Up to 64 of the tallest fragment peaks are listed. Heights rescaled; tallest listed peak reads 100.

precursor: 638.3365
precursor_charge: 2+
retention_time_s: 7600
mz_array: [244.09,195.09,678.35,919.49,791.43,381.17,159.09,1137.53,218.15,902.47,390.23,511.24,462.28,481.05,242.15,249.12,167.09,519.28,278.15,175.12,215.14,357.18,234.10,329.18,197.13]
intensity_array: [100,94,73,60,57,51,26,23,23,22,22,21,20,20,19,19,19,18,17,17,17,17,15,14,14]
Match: GGEIQITDALMK
Confidence in the match: 0.99
Modified residues: none; Molecular formula: C54H94N14O19S; Mass error: +3.5 ppm; Source protein: UTP--glucose-1-phosphate uridylyltransferase (galU, Q9I291); Position in protein: 225-236; Neutral mass: 1274.658 Da; Order taken from the database: G1-E3, T7-D8, A9-L10, M11-K12
Explained peaks: 244.09 is b3, 678.35 is y6, 919.49 is y8, 791.43 is y7, 902.47 is y8-NH3, 462.28 is y4, 242.15 is int IQ, 278.15 is y2, 215.14 is int IT, 357.18 is b4, 329.18 is a4, 197.13 is int IT-H2O

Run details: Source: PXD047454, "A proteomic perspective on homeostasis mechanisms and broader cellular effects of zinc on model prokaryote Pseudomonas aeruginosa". This sample is of Pseudomonas aeruginosa PAO1 origin. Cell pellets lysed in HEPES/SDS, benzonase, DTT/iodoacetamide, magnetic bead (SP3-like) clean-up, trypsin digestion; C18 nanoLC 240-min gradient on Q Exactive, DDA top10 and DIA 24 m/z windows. Sample details: material: cells; medium: M9 minimal medium; time: 16 h (mid-log phase). Digestion enzyme: trypsin. What were the spectra measured on? Q Exactive.